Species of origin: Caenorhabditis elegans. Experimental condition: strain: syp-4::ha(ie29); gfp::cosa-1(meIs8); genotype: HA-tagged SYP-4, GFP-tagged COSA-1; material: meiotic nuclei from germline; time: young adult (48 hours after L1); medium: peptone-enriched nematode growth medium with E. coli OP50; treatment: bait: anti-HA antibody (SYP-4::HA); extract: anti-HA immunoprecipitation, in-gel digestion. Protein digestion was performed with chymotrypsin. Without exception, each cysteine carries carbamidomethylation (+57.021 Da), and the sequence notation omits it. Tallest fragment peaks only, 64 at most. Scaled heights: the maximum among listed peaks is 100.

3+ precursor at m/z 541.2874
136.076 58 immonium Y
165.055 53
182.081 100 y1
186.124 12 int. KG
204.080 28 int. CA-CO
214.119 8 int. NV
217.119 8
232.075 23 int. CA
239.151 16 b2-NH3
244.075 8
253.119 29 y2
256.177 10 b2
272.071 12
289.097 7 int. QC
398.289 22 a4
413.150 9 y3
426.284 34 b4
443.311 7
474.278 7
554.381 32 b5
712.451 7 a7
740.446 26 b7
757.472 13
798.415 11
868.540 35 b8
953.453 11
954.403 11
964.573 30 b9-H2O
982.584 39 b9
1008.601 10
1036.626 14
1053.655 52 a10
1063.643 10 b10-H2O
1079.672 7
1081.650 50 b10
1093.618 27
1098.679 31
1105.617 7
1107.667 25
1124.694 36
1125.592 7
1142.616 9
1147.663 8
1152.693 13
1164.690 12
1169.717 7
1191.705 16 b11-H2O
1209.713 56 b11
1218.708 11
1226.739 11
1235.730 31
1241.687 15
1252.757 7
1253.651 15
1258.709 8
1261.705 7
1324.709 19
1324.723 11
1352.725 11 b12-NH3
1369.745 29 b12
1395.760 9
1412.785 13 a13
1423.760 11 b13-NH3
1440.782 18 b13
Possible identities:
- VRGIKGEKNVQCAY | confident
Mods: only the fixed ones
Chemical formula: C69H116N22O21S
Mass error: -0.1 ppm
Intensity explained: 61%
Bond coverage: 10 of 13
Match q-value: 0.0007
Neutral mass: 1620.840 Da
Stretches of unproven order: V1-R2, G3-I4, G6-E7